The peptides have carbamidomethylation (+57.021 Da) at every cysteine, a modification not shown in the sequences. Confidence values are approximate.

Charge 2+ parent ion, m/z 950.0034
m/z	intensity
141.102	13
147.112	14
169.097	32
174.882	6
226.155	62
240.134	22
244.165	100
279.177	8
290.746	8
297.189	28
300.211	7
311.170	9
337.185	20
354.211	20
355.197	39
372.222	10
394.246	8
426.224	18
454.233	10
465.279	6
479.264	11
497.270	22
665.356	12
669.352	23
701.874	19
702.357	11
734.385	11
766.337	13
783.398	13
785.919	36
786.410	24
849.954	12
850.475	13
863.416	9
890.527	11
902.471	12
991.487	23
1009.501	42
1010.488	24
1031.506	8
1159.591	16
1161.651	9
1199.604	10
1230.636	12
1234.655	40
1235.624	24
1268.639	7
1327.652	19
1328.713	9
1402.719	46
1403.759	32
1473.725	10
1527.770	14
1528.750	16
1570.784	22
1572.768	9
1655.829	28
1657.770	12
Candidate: AEKPAPAPKPENPAEQPK
Confidence in the match: 99%
Formula: C84H135N23O27
Precursor error: +1.3 ppm
Explained intensity: 69%
Bonds covered: 11 of 17
Protein: Choline binding protein A (cbpA, A0A0H2US50)
Residues: 455-472
Neutral mass: 1897.992 Da
Explained peaks: {"244.165": "y(2)+", "226.155": "y(2)-H2O+", "1402.719": "y(13)+", "1009.501": "y(9)+", "1234.655": "y(11)+", "355.197": "y(3)-NH3+", "785.919": "y(15)++", "169.097": "internal PA", "1655.829": "b(16)+", "297.189": "internal KPA", "991.487": "y(9)-H2O+", "669.352": "y(6)+", "1570.784": "y(15)+", "240.134": "internal APA", "497.270": "b(5)+", "337.185": "internal PAPA", "354.211": "y(3)-H2O+", "701.874": "y(13)++", "426.224": "b(4)+", "1527.770": "b(15)+", "147.112": "y(1)+", "783.398": "y(7)+", "141.102": "internal PA-CO", "1230.636": "b(12)+", "665.356": "b(7)+", "849.954": "y(16)++", "479.264": "b(5)-H2O+", "372.222": "y(3)+", "311.170": "b(3)-H2O+", "394.246": "internal KPAP"}

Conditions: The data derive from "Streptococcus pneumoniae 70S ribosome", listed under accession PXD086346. Material from Streptococcus pneumoniae TIGR4 was analysed. Sample conditions: strain: TIGR4; material: purified 70S ribosome; genotype: wild type; extract: in-gel trypsin digest, three gel slices. Digestion: trypsin. Mass spectrometer used: Q Exactive HF.